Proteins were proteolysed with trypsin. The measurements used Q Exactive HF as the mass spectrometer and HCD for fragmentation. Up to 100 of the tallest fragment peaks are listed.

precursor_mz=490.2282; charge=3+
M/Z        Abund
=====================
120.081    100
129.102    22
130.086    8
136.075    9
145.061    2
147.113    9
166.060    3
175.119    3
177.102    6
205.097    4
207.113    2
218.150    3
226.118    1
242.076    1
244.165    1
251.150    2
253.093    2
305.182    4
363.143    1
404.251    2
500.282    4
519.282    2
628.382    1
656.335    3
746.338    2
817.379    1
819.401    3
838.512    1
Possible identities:
1) FGSDDKYHDVSAK (high)
Mods: none
Molecular formula: C64H93N17O23
Error: -0.2 ppm
Matched intensity: 88%
Measured neutral mass: 1467.663 Da
Identified fragments: 147.113 (y1); 218.150 (y2); 305.182 (y3); 404.251 (y4); 519.282 (y5); 656.335 (y6); 819.401 (y7); 205.097 (b2); 129.102 (y1-18); 130.086 (y1-17); 177.102 (a2); 145.061 (GS internal); 253.093 (HD internal); 120.081 (F immonium); 136.075 (Y immonium)